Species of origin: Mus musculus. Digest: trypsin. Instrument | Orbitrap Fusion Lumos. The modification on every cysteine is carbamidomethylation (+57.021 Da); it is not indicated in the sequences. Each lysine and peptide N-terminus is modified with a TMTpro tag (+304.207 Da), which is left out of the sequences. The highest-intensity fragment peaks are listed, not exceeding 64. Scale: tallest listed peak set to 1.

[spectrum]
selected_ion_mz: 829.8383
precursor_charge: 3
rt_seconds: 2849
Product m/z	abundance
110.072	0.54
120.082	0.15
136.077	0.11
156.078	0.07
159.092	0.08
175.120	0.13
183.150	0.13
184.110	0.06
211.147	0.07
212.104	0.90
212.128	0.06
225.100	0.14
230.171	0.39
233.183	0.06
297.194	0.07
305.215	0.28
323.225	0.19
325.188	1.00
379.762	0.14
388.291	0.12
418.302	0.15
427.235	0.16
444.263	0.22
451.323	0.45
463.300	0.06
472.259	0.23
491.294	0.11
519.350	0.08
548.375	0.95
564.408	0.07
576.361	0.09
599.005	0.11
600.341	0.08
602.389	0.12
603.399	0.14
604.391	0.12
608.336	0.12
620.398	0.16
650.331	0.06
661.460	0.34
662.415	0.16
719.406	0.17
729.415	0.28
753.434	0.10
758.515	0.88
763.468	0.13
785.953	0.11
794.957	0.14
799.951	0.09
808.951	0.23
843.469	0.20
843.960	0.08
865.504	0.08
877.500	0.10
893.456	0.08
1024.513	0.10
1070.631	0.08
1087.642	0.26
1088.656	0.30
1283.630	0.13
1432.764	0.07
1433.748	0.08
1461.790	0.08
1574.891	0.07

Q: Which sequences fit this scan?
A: WIDKYSSQLPPLK (99%)

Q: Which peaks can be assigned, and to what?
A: y1 +K 451.323, y2 +L 564.408, y3 +P 661.460, y4 +P 758.515, y4 2+ 379.762, b1 +W 491.294, b2 +I 604.391, b3 +D 719.406, b4 2+ +K 576.361, b8 2+ 808.951, b9 2+ +L 865.504, b8-H2O 2+ 799.951, a1 463.300, imm. Y 136.077, imm. W 159.092, tag ion 305.215

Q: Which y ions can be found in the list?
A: y1, y2, y3 and y4.

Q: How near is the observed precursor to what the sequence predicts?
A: The expected m/z is 829.8312, making the error +8.5 ppm.

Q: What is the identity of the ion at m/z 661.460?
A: The peak at m/z 661.460 comes from y3, that is, the last 3 residues (PLK), charge 1+.